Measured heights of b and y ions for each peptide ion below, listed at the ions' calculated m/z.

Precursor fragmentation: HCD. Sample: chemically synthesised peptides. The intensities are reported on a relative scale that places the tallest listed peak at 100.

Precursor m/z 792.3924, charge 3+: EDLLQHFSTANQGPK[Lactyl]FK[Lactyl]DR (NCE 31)
<pre>
175.119 34 <y1>;
245.077 23 <b2>;
290.146 19 <y2>;
358.161 18 <b3>;
419.227 5 <y5++>;
467.753 60 <y6++>;
471.245 6 <b4>;
490.262 39 <y3>;
496.264 26 <y7++>;
536.259 1 <b9++>;
560.293 4 <y8++>;
571.777 1 <b10++>;
628.799 3 <b11++>;
637.330 61 <y4>;
692.828 6 <b12++>;
721.339 3 <b13++>;
736.362 9 <b6>;
837.446 19 <y5>;
883.431 15 <b7>;
888.937 6 <y14++>;
934.499 88 <y6>;
970.463 13 <b8>;
991.521 100 <y7>;
1009.508 1 <y16++>;
1066.050 2 <y17++>;
1071.510 2 <b9>;
1119.579 10 <y8>;
1142.548 10 <b10>;
1233.622 2 <y9>;
1256.591 9 <b11>;
1384.649 3 <b12>;
1405.707 3 <y11>;
1441.671 4 <b13>;
1492.739 2 <y12>;
1538.723 1 <b14>
</pre>

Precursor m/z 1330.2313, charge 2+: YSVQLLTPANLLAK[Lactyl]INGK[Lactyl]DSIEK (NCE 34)
<pre>
147.113 27 <y1>;
251.103 40 <b2>;
276.155 23 <y2>;
389.239 37 <y3>;
476.271 43 <y4>;
478.230 68 <b4>;
591.298 60 <y5>;
591.314 60 <b5>;
805.445 19 <b7>;
848.436 75 <y7>;
962.479 97 <y8>;
1075.563 82 <y9>;
1275.679 86 <y10>;
1346.716 61 <y11>;
1459.800 35 <y12>;
1855.017 100 <y16>;
1956.065 23 <y17>
</pre>

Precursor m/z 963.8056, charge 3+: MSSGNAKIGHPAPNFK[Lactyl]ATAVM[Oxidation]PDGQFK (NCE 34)
<pre>
147.113 8 <y1>;
294.181 13 <y2>;
419.692 4 <y7++>;
422.240 3 <y3>;
469.226 2 <y8++>;
479.261 37 <y4>;
504.745 1 <y9++>;
594.288 4 <y5>;
681.833 1 <b14++>;
691.341 100 <y6>;
755.367 3 <b15++>;
838.376 33 <y7>;
869.927 5 <y15++>;
937.445 34 <y8>;
953.972 2 <y17++>;
1008.482 17 <y9>;
1051.012 5 <y19++>;
1107.554 6 <y20++>;
1109.530 32 <y10>;
1180.567 35 <y11>;
1362.658 3 <b14>;
1380.683 11 <y12>;
1509.727 37 <b15>;
1527.751 2 <y13>;
1738.847 3 <y15>;
1906.937 3 <y17>
</pre>

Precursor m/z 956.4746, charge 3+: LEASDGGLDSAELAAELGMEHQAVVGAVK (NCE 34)
<pre>
147.113 18 <y1>;
243.134 100 <b2>;
246.181 14 <y2>;
314.171 26 <b3>;
317.218 6 <y3>;
374.240 29 <y4>;
401.203 7 <b4>;
454.769 2 <y9++>;
473.308 23 <y5>;
516.230 10 <b5>;
572.377 9 <y6>;
573.251 3 <b6>;
584.811 1 <y11++>;
613.322 5 <y12++>;
630.273 7 <b7>;
643.414 13 <y7>;
669.864 6 <y13++>;
734.385 3 <y14++>;
743.357 4 <b8>;
769.903 7 <y15++>;
771.472 11 <y8>;
805.422 8 <y16++>;
858.384 3 <b9>;
861.964 5 <y17++>;
908.531 18 <y9>;
926.485 4 <y18++>;
945.416 3 <b10>;
962.004 4 <y19++>;
1005.520 6 <y20++>;
1016.453 4 <b11>;
1037.574 12 <y10>;
1063.033 5 <y21++>;
1119.575 1 <y22++>;
1145.496 5 <b12>;
1148.086 2 <y23++>;
1168.614 10 <y11>;
1225.636 46 <y12>;
1258.580 1 <b13>;
1277.626 1 <y26++>;
1338.720 23 <y13>;
1467.762 15 <y14>;
1538.800 23 <y15>;
1609.837 18 <y16>;
1722.921 7 <y17>;
1851.963 3 <y18>
</pre>

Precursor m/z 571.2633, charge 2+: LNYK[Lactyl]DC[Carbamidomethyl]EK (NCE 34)
<pre>
147.113 28 <y1>;
228.134 100 <b2>;
276.155 14 <y2>;
391.198 14 <b3>;
457.700 4 <y6++>;
706.341 2 <b5>;
914.392 4 <y6>
</pre>

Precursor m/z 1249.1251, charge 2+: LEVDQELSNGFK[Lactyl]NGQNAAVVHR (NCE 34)
<pre>
175.119 100 <y1>;
243.134 91 <b2>;
312.178 96 <y2>;
342.202 18 <b3>;
411.246 100 <y3>;
457.229 20 <b4>;
510.315 59 <y4>;
581.352 56 <y5>;
585.288 18 <b5>;
652.389 32 <y6>;
714.330 28 <b6>;
766.432 34 <y7>;
827.415 8 <b7>;
894.490 17 <y8>;
951.512 74 <y9>;
1065.555 84 <y10>;
1085.511 9 <b10>;
1265.671 78 <y11>;
1412.739 30 <y12>;
1469.761 83 <y13>;
1583.804 54 <y14>;
1670.836 89 <y15>;
1783.920 28 <y16>;
1912.962 12 <y17>
</pre>

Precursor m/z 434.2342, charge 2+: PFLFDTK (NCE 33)
<pre>
147.113 44 <y1>;
245.128 59 <b2>;
248.160 100 <y2>;
358.213 18 <b3>;
363.187 25 <y3>;
505.281 2 <b4>;
510.256 29 <y4>;
620.308 5 <b5>;
623.340 35 <y5>;
770.408 33 <y6>
</pre>

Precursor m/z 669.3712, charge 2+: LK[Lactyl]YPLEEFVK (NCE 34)
<pre>
147.113 21 <y1>;
246.181 10 <y2>;
314.207 99 <b2>;
326.171 8 <y5++>;
393.250 15 <y3>;
431.239 9 <y7++>;
477.271 18 <b3>;
522.292 18 <y4>;
651.335 18 <y5>;
764.419 9 <y6>;
861.472 100 <y7>;
1024.535 80 <y8>;
1224.651 5 <y9>
</pre>

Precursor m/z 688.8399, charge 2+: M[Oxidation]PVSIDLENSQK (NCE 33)
<pre>
147.113 18 <y1>;
245.095 33 <b2>;
275.171 7 <y2>;
344.164 38 <b3>;
362.203 17 <y3>;
431.196 6 <b4>;
476.246 22 <y4>;
605.289 13 <y5>;
615.322 6 <y11++>;
659.307 3 <b6>;
718.373 28 <y6>;
833.400 57 <y7>;
946.484 22 <y8>;
1033.516 100 <y9>;
1132.584 23 <y10>;
1229.637 18 <y11>
</pre>

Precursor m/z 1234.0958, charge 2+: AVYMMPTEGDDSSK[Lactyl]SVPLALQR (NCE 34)
<pre>
171.113 16 <b2>;
175.119 33 <y1>;
303.178 12 <y2>;
334.176 86 <b3>;
416.262 12 <y3>;
465.217 15 <b4>;
487.299 7 <y4>;
596.257 7 <b5>;
693.310 19 <b6>;
697.436 100 <y6>;
796.504 9 <y7>;
883.536 21 <y8>;
1083.652 8 <y9>;
1170.684 13 <y10>;
1257.716 16 <y11>;
1372.743 13 <y12>;
1544.792 23 <y14>;
1774.882 6 <y16>;
1871.935 54 <y17>
</pre>

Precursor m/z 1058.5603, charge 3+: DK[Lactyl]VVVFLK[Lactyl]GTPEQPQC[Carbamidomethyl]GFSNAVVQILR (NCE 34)
<pre>
175.119 56 <y1>;
288.203 29 <y2>;
316.150 93 <b2>;
401.287 22 <y3>;
415.219 100 <b3>;
514.287 61 <b4>;
529.346 42 <y4>;
613.356 23 <b5>;
628.414 47 <y5>;
727.482 41 <y6>;
760.424 19 <b6>;
798.520 27 <y7>;
873.508 22 <b7>;
912.562 35 <y8>;
999.595 75 <y9>;
1146.663 17 <y10>;
1203.684 62 <y11>;
1231.693 12 <b10>
</pre>

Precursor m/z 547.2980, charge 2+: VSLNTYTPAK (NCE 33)
<pre>
147.113 31 <y1>;
187.108 12 <b2>;
218.150 5 <y2>;
300.192 9 <b3>;
315.203 37 <y3>;
416.250 12 <y4>;
497.764 3 <y9++>;
515.282 3 <b5>;
579.314 6 <y5>;
680.361 8 <y6>;
794.404 22 <y7>;
907.488 15 <y8>;
994.520 100 <y9>
</pre>

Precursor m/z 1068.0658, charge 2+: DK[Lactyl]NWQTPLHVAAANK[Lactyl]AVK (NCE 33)
<pre>
147.113 45 <y1>;
246.181 18 <y2>;
316.150 83 <b2>;
317.218 20 <y3>;
430.193 100 <b3>;
616.273 57 <b4>;
702.414 31 <y6>;
773.452 29 <y7>;
844.489 77 <y8>;
943.557 36 <y9>;
1080.616 28 <y10>;
1192.575 21 <b9>;
1290.753 100 <y12>;
1391.801 30 <y13>
</pre>